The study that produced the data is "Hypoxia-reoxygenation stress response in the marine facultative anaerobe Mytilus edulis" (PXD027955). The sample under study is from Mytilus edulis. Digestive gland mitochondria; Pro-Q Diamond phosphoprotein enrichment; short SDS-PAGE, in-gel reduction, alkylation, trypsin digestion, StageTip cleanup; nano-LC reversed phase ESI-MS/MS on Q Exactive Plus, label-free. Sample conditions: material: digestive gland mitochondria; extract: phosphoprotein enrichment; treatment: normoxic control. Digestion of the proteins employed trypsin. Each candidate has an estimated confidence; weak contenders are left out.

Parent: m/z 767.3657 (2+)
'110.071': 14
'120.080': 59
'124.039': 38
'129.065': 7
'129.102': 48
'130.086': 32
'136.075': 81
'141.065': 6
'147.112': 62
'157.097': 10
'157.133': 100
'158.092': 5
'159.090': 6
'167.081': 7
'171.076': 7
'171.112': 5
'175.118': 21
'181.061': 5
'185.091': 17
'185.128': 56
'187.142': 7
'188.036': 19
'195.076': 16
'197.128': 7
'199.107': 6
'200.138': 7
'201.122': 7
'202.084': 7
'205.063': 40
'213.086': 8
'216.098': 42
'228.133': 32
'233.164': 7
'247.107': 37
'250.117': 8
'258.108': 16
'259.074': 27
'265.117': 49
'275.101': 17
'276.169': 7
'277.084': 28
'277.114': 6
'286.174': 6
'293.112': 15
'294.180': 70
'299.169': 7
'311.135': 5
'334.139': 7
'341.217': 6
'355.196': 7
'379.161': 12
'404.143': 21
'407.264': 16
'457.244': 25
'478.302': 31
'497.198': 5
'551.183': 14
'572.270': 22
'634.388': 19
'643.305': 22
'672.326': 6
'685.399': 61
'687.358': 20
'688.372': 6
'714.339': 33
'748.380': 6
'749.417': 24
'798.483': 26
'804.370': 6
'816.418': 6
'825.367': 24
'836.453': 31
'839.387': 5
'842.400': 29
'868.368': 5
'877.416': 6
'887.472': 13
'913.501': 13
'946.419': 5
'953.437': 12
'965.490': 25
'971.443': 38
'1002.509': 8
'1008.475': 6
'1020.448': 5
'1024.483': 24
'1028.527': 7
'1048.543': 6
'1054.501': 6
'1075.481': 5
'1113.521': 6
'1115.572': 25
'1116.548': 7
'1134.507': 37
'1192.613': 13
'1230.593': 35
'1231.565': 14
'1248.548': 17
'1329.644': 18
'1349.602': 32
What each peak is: 147.112 = y1 +K; 294.180 = y2 +F; 457.244 = y3 +Y; 572.270 = y4 +D; 643.305 = y5 +A; 714.339 = y6 +A; 842.400 = y7 +Q; 971.443 = y8 +E; 1134.507 = y9 +Y; 1248.548 = y10 +N; 1349.602 = y11 +T; 185.128 = b2 +AI; 286.174 = b3 +T; 129.102 = y1-H2O; 130.086 = y1-NH3; 276.169 = y2-H2O; 825.367 = y7-NH3; 953.437 = y8-H2O; 157.133 = a2; 258.108 = internal AAD; 379.161 = internal TNY; 497.198 = internal ADYF; 120.080 = immonium F; 136.075 = immonium Y
Matches:
1) AITNYEQAADYFK, confident
Calculated mass: 1532.7147 Da
Error: +1.4 ppm
Matched intensity: 43%
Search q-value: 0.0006
Order not shown by the fragments: A1-I2
Likely also present: EYEM[Oxidation]ESDGVALFK (2+), giving 293.112 = b2; 407.264 = y3; 478.302 = y4; 634.388 = y6; 749.417 = y7; 836.453 = y8; 965.490 = y9